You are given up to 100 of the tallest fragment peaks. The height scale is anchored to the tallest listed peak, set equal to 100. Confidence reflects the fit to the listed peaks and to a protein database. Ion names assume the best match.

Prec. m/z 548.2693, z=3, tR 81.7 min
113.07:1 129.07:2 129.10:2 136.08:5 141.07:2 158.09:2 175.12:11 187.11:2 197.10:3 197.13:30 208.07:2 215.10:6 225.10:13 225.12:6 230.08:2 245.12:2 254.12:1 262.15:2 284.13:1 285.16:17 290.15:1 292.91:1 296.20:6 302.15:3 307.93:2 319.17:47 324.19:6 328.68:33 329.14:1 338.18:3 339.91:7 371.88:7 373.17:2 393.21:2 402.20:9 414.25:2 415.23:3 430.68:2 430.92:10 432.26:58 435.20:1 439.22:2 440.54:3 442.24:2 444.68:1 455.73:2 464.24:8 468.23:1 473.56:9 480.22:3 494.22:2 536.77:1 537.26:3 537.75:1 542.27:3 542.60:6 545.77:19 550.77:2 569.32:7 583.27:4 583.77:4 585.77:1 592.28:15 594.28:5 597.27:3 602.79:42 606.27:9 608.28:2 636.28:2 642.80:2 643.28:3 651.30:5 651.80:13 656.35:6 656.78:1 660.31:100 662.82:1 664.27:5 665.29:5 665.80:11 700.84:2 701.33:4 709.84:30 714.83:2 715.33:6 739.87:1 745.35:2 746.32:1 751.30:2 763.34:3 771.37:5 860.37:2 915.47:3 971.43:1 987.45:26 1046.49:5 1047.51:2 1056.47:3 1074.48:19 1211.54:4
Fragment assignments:
175.12	y1
262.15	y2
319.17	y3
432.26	y4
569.32	y5
285.16	y5^2
656.35	y6
328.68	y6^2
771.37	y7
464.24	y8^2
545.77	y9^2
602.79	y10^2
660.31	y11^2
440.54	y11^3
709.84	y12^2
473.56	y12^3
225.12	b2
324.19	b3
439.22	b4
987.45	b8
1074.48	b9
1211.54	b10
606.27	b10^2
662.82	b11^2
158.09	y1-17
245.12	y2-17
302.15	y3-17
414.25	y4-18
415.23	y4-17
455.73	y8-17^2
536.77	y9-18^2
537.26	y9-17^2
594.28	y10-17^2
651.30	y11-18^2
651.80	y11-17^2
700.84	y12-18^2
701.33	y12-17^2
1056.47	b9-18
597.27	b10-18^2
197.13	a2
296.20	a3
1046.49	a9
542.27	p-18^3
542.60	p-17^3
187.11	internal-VD-28
197.10	internal-SH-28
215.10	internal-VD
225.10	internal-SH
230.08	internal-DN
329.14	internal-VDN
338.18	internal-SHL
435.20	internal-YRD
136.08	imm Y
Best hit: (pyro)-QLVDNYRDSHLGSR
Certainty: 0.99
Mods: cyclisation to pyroglutamate on the N-terminus | Formula: C69H107N23O24 | Calculated monoisotopic mass: 1641.7859 Da | Mass error: +0.1 ppm | Share of listed intensity explained: 80% | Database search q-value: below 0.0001 | Observed mass: 1641.786 Da | Stretches of unproven order: Q1-L2

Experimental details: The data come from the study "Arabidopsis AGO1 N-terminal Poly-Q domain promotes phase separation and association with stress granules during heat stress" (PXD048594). The sample was obtained from Arabidopsis thaliana. Experimental condition: material: seedlings, GFP immunoprecipitate. Enzymatic digestion was performed using trypsin. MS instrument: Q Exactive Plus.